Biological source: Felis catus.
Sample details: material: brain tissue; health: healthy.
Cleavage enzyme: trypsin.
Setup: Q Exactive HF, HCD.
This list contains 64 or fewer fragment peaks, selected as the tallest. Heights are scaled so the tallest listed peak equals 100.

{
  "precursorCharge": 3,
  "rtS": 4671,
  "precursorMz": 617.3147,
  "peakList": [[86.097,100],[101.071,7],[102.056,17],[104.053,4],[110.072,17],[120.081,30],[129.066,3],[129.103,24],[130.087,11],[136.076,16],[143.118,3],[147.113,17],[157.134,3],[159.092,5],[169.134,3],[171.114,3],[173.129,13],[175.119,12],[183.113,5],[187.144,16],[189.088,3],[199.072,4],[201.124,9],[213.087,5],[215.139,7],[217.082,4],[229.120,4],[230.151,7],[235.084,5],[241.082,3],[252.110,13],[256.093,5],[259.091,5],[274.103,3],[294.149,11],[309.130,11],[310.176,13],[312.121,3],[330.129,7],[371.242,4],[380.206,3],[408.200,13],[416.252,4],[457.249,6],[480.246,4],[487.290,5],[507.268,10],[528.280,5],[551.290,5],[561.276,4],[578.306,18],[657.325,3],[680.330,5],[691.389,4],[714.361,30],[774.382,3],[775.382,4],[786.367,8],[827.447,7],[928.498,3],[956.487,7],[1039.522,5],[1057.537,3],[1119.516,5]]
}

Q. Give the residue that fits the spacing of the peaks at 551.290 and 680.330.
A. That is a gap of 129.040, so it matches glutamate (E) (residue mass 129.043).

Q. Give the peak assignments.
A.
| m/z | ion |
|---|---|
| 147.113 | y1 |
| 294.149 | y2 |
| 480.246 | y4 |
| 551.290 | y5 |
| 680.330 | y6 |
| 215.139 | b2 |
| 371.242 | b3 |
| 714.361 | b6 |
| 827.447 | b7 |
| 956.487 | b8 |
| 1057.537 | b9 |
| 129.103 | y1-18 |
| 130.087 | y1-17 |
| 230.151 | y2-64 |
| 416.252 | y4-64 |
| 487.290 | y5-64 |
| 1039.522 | b9-18 |
| 187.144 | a2 |
| 928.498 | a8 |
| 86.097 | immonium L/I |
| 102.056 | immonium E |
| 104.053 | immonium M |

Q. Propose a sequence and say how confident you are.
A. TIRPMDIETIEASVM(ox)K
Match confidence: 99%
Another precursor seems to contribute: NHGVVALGDTVEEAFYK (3+), giving b2 252.110, b3 309.130, y2 310.176, b4 408.200, y3 457.249, b5 507.268, y4 528.280, b6 578.306, y5 657.325, b7 691.389, y6 786.367